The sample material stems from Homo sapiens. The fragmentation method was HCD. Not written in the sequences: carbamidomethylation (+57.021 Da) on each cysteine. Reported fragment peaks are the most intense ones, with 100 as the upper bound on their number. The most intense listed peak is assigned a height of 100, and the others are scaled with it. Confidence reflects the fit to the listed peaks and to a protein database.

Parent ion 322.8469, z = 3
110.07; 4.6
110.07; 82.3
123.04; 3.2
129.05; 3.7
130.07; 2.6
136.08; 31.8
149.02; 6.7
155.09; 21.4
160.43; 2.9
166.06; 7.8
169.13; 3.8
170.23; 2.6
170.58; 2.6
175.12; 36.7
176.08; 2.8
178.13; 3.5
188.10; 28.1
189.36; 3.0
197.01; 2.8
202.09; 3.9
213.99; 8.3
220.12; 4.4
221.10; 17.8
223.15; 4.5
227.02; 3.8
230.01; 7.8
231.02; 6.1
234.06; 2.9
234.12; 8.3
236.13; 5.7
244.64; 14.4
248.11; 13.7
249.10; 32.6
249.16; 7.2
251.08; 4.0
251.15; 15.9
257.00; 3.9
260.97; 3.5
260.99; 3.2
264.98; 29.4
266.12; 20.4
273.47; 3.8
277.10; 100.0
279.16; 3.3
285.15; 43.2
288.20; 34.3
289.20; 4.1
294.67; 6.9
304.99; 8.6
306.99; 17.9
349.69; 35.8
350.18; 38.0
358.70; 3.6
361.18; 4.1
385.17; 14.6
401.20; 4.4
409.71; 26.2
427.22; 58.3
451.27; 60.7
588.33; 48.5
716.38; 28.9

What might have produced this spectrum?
{"LHQHYIR": "99%"}

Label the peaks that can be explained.
110.07 -> imm H; 451.27 -> y3+; 427.22 -> y6++; 588.33 -> y4+; 285.15 -> y6+++; 350.18 -> y5-NH3++; 175.12 -> y1+; 288.20 -> y2+; 136.08 -> imm Y; 716.38 -> y5+; 266.12 -> internal-HQ; 251.15 -> b2+; 294.67 -> y4++; 223.15 -> a2+; 358.70 -> y5++